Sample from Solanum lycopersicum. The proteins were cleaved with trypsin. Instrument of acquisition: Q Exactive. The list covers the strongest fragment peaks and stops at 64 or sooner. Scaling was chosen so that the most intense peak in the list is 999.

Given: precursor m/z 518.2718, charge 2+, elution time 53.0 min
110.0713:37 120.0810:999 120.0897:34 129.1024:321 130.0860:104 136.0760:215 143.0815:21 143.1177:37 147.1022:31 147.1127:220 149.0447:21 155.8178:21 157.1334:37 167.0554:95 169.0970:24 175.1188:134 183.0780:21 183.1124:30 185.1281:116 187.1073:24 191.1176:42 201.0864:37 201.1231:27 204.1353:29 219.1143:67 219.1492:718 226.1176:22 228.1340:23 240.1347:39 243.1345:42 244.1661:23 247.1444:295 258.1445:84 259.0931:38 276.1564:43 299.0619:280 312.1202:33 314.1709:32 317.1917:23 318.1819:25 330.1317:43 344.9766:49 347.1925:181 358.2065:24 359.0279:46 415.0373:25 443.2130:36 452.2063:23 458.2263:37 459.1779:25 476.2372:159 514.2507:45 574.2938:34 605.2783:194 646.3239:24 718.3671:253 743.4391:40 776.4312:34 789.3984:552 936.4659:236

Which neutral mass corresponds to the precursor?
Computed: 1034.529 Da. Method: (m/z − 1.00728) × 2.

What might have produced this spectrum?
VFALEEAEK (prob. 99%)

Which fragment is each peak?
120.0810 (Imm-F) | 129.1024 (y1-H2O+) | 130.0860 (y1-NH3+) | 147.1127 (y1+) | 157.1334 (AL-CO internal) | 183.0780 (EA-H2O internal) | 185.1281 (AL internal) | 191.1176 (FA-CO internal) | 201.0864 (EA internal) | 219.1143 (FA internal) | 219.1492 (a2+) | 243.1345 (LE internal) | 247.1444 (b2+) | 258.1445 (y2-H2O+) | 259.0931 (EE internal) | 276.1564 (y2+) | 312.1202 (EEA-H2O internal) | 314.1709 (ALE internal) | 318.1819 (b3+) | 330.1317 (EEA internal) | 347.1925 (y3+) | 443.2130 (ALEE internal) | 458.2263 (y4-H2O+) | 476.2372 (y4+) | 605.2783 (y5+) | 718.3671 (y6+) | 789.3984 (y7+) | 936.4659 (y8+)

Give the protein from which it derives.
Thioredoxin domain-containing protein (A0A3Q7JPR1), residues 128 to 136.

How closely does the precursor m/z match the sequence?
Computed m/z 518.2715, giving +0.6 ppm error.